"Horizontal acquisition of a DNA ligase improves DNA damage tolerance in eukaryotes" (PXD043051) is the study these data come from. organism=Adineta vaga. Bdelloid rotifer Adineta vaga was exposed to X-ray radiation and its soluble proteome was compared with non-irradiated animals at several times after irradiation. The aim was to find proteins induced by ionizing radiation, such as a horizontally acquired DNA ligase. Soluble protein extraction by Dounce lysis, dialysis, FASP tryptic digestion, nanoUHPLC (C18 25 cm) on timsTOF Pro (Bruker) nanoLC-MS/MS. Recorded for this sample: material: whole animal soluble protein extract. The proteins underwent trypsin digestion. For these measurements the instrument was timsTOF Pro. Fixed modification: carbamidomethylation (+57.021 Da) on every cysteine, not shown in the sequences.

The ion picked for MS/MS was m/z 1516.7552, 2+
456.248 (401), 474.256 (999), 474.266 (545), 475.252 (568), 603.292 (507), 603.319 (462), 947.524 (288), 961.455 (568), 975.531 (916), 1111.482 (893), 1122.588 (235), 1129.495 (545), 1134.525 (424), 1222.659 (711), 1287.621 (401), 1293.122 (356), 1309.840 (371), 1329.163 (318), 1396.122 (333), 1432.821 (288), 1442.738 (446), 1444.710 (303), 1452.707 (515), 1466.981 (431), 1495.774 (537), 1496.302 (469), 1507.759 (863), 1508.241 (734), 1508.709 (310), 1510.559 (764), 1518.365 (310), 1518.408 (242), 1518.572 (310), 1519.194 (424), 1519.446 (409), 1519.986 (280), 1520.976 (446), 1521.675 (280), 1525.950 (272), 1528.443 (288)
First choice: KIGYASQGVAFVPISGWHGDNMIEPTEK at M+1
Probability correct: 0.55
Not ruled out: something unlisted 0.45
Precursor neutral mass: 3031.496 Da (M+1 peak)
Explained peaks: 456.248 [y4-H2O]; 474.256 [y4]; 603.292 [y5]; 603.319 [b6-NH3]; 947.524 [a10]; 961.455 [y8]; 975.531 [b10]; 1122.588 [b11]; 1507.759 [precursor-NH3++]